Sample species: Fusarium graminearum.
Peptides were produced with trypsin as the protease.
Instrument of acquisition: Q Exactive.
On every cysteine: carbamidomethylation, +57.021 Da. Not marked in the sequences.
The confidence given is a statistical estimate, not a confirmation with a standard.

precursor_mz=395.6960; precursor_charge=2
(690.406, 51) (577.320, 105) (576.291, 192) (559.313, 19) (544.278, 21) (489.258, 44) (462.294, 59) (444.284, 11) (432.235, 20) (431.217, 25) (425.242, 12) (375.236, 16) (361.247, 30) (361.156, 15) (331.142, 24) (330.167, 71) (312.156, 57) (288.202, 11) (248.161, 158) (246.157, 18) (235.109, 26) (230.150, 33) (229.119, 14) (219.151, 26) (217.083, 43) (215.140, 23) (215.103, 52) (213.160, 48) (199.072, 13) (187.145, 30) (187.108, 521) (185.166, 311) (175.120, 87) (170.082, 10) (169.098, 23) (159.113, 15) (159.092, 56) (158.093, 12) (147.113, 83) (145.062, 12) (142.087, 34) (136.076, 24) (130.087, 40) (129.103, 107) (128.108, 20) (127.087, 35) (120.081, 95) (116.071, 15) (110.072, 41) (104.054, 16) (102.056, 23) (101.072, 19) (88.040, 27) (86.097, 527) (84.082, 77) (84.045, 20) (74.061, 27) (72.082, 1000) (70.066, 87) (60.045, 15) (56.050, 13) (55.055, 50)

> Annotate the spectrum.
175.120  y1
246.157  y2
432.235  y3
489.258  y4
576.291  y5
215.103  b2
158.093  y1-NH3
88.040  a1
187.108  a2
145.062  internal-SG
331.142  internal-SGW
60.045  immonium S
72.082  immonium V
159.092  immonium W

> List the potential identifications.
DVSGWAR
Confidence: 0.98

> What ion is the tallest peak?
The ion observed at m/z 72.082 is immonium V. It represents the immonium ion of valine.